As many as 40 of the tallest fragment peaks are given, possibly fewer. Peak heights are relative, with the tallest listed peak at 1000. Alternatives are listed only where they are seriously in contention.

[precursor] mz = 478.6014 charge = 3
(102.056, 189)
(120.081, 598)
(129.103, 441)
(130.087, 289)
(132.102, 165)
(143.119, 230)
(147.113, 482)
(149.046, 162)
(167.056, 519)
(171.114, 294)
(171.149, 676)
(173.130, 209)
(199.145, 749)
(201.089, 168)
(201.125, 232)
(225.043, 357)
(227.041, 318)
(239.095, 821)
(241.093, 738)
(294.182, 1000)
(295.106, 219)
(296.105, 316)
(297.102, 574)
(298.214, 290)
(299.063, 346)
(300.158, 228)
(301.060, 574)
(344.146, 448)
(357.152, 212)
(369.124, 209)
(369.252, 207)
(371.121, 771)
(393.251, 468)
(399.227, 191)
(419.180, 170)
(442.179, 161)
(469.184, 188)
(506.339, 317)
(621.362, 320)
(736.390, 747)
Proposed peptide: VVVAESLDDIVFK (prob. 0.99)
PTMs: none | Calculated monoisotopic mass: 1432.7813 Da | Matched intensity: 49% | Cleavages seen: 9 of 12 | Measured neutral mass: 1432.782 Da
Explained peaks: 294.18 = y2 | 199.15 = b2 | 736.39 = y6 | 171.15 = a2 | 120.08 = immonium F | 147.11 = y1 | 393.25 = y3 | 344.15 = int(LDD) | 129.10 = y1-18 | 621.36 = y5 | 506.34 = y4 | 298.21 = b3 | 130.09 = y1-17 | 300.16 = int(VAE) | 369.25 = b4 | 399.23 = int(VVAE) | 102.06 = immonium E

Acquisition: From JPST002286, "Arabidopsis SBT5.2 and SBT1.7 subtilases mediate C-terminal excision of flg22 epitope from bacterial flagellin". The protease used was trypsin. The peptide ions were fragmented by HCD; the mass spectrometer was Q Exactive.